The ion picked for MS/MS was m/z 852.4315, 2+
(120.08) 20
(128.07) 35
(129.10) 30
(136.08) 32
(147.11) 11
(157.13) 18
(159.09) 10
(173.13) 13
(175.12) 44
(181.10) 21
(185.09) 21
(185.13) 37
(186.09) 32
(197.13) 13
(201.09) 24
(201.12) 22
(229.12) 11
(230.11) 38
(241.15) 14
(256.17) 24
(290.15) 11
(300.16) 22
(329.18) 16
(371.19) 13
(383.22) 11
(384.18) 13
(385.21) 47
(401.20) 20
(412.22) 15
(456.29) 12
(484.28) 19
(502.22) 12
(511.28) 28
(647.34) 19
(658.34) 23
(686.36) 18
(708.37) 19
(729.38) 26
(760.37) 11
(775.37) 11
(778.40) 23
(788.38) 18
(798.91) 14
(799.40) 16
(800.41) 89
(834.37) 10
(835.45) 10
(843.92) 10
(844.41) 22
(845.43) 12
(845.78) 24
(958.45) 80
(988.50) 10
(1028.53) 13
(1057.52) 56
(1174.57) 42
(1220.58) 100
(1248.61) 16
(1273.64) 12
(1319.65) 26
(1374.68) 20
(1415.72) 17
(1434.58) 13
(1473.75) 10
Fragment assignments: 175.12 is y1 +R | 511.28 is y5 | 658.34 is y6 +F | 729.38 is y7 +A | 844.41 is y8 +D | 958.45 is y9 +N | 1057.52 is y10 +V | 1220.58 is y11 +Y | 1319.65 is y12 +V | 760.37 is y14^2 +AE | 185.13 is b2 +AL | 256.17 is b3 +A | 385.21 is b4 +E | 484.28 is b5 +V | 647.34 is b6 +Y | 1374.68 is b14-H2O | 157.13 is a2 | 456.29 is a5 | 843.92 is parent-NH3^2 | 201.09 is internal AE | 201.12 is internal EV-CO | 229.12 is internal EV | 300.16 is internal AEV | 120.08 is imm(F) | 136.08 is imm(Y)
Peptide call: ALAEVYVNDAFGAAHR
Est. probability: 99%
Mods: none | Chemical formula: C76H114N22O23 | Bond coverage: 11 of 15 | Peptide ends: one end was not made by the enzyme | Order not shown by the fragments: A1-L2, G12-H15

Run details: The peptides result from digestion with trypsin. The mass spectrometer used was Q Exactive, with HCD as the fragmentation method.